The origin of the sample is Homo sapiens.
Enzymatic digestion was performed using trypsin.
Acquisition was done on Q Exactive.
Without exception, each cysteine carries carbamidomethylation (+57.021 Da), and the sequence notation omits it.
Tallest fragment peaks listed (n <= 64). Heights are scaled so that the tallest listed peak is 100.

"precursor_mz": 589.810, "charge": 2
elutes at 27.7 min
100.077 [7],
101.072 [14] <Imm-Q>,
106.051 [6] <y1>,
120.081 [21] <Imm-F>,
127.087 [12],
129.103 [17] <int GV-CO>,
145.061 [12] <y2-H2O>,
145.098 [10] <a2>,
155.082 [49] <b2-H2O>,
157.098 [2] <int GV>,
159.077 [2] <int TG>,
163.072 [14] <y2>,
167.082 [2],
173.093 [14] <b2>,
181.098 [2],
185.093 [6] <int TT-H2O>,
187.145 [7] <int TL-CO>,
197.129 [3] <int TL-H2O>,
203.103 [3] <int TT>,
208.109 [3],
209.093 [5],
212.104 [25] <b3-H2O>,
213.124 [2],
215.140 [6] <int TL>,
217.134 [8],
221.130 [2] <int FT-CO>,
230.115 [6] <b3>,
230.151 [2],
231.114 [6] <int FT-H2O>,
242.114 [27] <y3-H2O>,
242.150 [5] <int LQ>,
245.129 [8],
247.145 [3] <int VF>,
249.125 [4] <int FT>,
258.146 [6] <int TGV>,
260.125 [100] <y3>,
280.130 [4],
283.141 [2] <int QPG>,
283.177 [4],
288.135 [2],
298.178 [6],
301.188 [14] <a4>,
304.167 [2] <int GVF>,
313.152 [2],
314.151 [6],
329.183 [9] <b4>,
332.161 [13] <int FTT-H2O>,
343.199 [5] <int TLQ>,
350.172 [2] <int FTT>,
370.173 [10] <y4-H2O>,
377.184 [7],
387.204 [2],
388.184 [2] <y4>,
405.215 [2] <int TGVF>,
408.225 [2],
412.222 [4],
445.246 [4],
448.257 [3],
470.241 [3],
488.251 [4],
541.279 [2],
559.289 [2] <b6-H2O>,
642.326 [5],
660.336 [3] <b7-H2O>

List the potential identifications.
1. ATGVFTTLQPGS (0.99)

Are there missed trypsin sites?
None.

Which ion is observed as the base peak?
m/z 260.125 corresponds to y3, i.e. the last 3 residues (PGS), charge 1+.